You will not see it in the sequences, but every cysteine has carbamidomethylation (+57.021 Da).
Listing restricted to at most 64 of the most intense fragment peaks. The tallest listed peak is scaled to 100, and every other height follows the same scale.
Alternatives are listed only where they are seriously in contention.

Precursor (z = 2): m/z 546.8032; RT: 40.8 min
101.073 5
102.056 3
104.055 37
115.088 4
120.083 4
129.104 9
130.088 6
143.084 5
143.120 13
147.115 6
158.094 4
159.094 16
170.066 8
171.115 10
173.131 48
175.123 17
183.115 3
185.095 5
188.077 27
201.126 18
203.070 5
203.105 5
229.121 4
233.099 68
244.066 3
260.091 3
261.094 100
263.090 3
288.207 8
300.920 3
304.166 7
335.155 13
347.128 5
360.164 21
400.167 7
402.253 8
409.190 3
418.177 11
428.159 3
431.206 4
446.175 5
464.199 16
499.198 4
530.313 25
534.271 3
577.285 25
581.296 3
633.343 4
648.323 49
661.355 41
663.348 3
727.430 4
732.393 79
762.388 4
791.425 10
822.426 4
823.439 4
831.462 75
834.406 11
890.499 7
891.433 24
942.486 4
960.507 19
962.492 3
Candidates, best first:
#1 TTVSELSLDK | 90%
Modifications: none; Formula: C46H81N11O19; Calculated mass: 1091.5710 Da; Mass error: +19.0 ppm; Share of listed intensity explained: 13%; Bonds covered: 4 of 9; Taxon: Brochothrix thermosphacta; Residues the ladder does not order: S4-L8
Explained peaks:
* 102.06 = Imm-E
* 129.10 = y1-H2O
* 130.09 = y1-NH3
* 147.12 = y1
* 185.10 = b2-H2O
* 203.11 = b2
* 791.43 = y7
* 831.46 = b8
* 890.50 = y8
Probably mixed in: MEVAMQNIR, charge 2, m/z 546.28; its peaks: y1 175.12, b2 261.09, y2 288.21, b3 360.16, y3 402.25, b4 431.21, y4 530.31, y5 661.36, y6 732.39, y8 960.51

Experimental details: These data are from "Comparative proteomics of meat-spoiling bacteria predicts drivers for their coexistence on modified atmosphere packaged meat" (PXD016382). Sample details: material: bacterial cells; medium: meat simulation medium; time: exponential growth phase. Digestion: trypsin. Fragmentation by HCD; spectra measured on Q Exactive HF-X.